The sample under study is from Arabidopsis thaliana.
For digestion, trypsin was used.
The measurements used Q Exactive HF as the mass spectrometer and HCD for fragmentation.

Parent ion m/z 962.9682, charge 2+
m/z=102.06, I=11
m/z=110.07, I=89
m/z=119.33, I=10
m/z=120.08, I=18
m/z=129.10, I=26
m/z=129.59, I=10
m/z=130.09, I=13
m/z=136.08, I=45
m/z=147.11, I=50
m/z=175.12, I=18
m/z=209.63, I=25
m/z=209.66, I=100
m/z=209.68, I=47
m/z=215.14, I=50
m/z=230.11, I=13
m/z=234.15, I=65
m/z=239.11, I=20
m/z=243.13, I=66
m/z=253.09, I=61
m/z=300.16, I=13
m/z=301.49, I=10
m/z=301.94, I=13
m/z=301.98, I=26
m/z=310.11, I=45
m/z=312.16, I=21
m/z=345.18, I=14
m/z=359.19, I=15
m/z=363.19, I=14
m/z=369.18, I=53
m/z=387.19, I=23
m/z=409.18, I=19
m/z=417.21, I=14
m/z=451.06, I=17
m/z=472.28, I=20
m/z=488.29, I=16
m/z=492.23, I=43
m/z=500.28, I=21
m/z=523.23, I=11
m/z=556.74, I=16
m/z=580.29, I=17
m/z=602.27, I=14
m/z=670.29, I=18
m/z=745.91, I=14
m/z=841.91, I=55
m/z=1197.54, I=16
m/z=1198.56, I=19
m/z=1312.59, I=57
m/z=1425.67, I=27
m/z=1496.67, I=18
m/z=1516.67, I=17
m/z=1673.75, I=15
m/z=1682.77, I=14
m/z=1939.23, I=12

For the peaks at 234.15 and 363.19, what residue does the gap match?
The gap amounts to 129.04; the matching residue is glutamate (E) at residue mass 129.04.

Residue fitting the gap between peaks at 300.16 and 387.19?
The match is serine (S): gap 87.03, residue mass 87.03.

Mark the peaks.
102.06 is E immonium, 120.08 is F immonium, 129.10 is y1-H2O, 130.09 is y1-NH3, 147.11 is y1, 215.14 is a2, 234.15 is y2, 243.13 is b2, 300.16 is b3, 345.18 is y3-H2O, 359.19 is a4, 363.19 is y3, 369.18 is b4-H2O, 387.19 is b4, 472.28 is a5, 492.23 is y4, 500.28 is b5, 841.91 is y15++, 1312.59 is y11, 1425.67 is y12

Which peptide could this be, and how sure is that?
IEGSLLDDTDKFVEESK
Confidence: fairly high

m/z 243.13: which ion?
The peak at m/z 243.13 comes from b2, that is, the first 2 residues (IE), charge 1+.

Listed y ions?
y1, y2, y3, y4, y11, y12 and y15.